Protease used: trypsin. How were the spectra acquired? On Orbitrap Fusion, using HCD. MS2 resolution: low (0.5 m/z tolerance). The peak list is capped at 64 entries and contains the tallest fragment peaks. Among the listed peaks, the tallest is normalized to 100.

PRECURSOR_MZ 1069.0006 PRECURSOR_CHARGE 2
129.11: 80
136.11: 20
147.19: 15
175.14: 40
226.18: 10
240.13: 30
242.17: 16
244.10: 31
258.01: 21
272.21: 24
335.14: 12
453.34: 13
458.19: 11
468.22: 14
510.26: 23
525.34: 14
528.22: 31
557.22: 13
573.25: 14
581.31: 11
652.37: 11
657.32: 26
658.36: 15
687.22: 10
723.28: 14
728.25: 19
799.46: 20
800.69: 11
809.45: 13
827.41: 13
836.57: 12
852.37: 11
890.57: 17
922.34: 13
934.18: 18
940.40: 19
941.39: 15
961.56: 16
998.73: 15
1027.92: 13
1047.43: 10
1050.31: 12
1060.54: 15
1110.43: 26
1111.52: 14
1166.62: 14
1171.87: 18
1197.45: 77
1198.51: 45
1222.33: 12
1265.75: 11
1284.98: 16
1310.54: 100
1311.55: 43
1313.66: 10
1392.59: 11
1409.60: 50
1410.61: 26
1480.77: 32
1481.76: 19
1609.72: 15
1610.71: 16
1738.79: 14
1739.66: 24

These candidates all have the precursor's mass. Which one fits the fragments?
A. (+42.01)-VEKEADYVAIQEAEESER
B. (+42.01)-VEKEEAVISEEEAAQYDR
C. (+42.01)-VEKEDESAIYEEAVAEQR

B
Count the b and y ions that match: 9 for A, 21 for B and 6 for C.

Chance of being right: 0.99
Peak labels: 1310.54 [y11] | 1197.45 [y10] | 1409.60 [y12] | 1198.51 [y10 13C] | 1311.55 [y11 13C] | 175.14 [y1] | 1480.77 [y13] | 528.22 [b4] | 657.32 [b5] | 1110.43 [y9] | 1410.61 [y12 13C] | 510.26 [b4-H2O] | 799.46 [a7] | 136.11 [imm(Y)] | 1481.76 [y13 13C] | 940.40 [b8] | 728.25 [b6] | 934.18 [y16++] | 1610.71 [y14 13C] | 1609.72 [y14] | 723.28 [y6] | 1738.79 [y15] | 1111.52 [y9 13C] | 827.41 [b7] | 809.45 [b7-H2O] | 581.31 [y4] | 852.37 [y7] | 1392.59 [y12-NH3] | 652.37 [y5]